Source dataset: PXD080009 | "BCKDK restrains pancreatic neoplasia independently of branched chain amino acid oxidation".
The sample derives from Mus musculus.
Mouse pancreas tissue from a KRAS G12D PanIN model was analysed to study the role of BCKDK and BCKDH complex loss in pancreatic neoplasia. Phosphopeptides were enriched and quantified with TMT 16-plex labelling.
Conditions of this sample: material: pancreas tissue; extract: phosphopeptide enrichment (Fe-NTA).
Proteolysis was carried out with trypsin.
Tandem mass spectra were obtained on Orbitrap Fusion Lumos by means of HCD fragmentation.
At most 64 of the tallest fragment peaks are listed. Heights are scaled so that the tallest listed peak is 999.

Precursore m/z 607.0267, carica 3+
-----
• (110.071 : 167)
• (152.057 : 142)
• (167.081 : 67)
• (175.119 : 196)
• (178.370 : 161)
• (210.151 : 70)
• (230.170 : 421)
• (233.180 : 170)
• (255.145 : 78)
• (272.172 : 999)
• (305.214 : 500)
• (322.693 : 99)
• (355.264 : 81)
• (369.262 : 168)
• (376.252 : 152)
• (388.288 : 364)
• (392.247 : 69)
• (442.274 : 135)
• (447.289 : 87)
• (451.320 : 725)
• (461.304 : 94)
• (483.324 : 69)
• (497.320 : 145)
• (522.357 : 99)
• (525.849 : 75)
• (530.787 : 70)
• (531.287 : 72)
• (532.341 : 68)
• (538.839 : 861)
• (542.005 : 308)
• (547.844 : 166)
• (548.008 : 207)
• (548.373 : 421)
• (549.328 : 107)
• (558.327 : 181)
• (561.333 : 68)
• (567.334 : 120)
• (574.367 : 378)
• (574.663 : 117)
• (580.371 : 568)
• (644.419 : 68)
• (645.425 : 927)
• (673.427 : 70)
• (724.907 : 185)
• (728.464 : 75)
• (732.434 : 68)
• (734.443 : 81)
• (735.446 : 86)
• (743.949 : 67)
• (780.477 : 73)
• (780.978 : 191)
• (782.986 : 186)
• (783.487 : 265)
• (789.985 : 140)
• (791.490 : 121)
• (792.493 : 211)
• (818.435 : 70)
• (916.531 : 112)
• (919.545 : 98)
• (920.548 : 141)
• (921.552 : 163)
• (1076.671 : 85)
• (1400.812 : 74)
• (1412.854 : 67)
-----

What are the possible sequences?
[TMTpro]-AANK[TMTpro]T[Phospho]PPK[TMTpro]
Conf.: near certain
Other contenders: nothing close

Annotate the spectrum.
305.214 (intact tag) | 376.252 (b1) | 447.289 (b2) | 451.320 (y1) | 497.320 (b4²⁺) | 538.839 (b5-H3PO4²⁺) | 548.373 (y2) | 561.333 (b3) | 574.367 (prec-H3PO4³⁺) | 645.425 (y3) | 673.427 (y7-H3PO4²⁺) | 728.464 (y4-H3PO4) | 1076.671 (b5-H3PO4)